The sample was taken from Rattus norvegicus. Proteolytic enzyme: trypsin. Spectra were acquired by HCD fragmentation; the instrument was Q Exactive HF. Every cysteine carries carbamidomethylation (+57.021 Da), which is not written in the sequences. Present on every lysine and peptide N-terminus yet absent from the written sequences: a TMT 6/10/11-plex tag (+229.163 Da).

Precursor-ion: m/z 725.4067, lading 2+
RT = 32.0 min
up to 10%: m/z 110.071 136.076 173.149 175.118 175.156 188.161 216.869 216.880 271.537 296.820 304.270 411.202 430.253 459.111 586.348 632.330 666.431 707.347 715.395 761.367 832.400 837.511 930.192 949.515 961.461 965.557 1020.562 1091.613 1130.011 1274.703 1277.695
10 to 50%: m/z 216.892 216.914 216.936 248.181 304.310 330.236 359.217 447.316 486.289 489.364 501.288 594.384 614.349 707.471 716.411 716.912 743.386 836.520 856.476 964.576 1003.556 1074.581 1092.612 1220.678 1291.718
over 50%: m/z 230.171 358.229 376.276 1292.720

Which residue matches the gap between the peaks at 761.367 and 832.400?
The residue matching the gap of 71.033 is alanine (A), residue mass 71.037.

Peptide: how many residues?
A total of 9 residues.

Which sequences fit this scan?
{"EAAMEAEIK": "high, 99%"}

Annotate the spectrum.
| m/z | ion |
|---|---|
| 230.171 | intact tag |
| 376.276 | y_1 |
| 1074.581 | y_8-NH3 |
| 716.411 | prec-H2O(2+) |
| 359.217 | b_1 |
| 489.364 | y_2 |
| 501.288 | b_3 |
| 761.367 | b_5 |
| 1091.613 | y_8 |
| 949.515 | y_6 |
| 430.253 | b_2 |
| 961.461 | b_7 |
| 1020.562 | y_7 |
| 832.400 | b_6 |
| 632.330 | b_4 |
Likely co-fragmented peptide: QQQELFAK (2+), giving y_2 447.316, b_2 486.289, y_3 594.384, b_3 614.349, y_4 707.471, b_4 743.386, b_5 856.476, y_6 964.576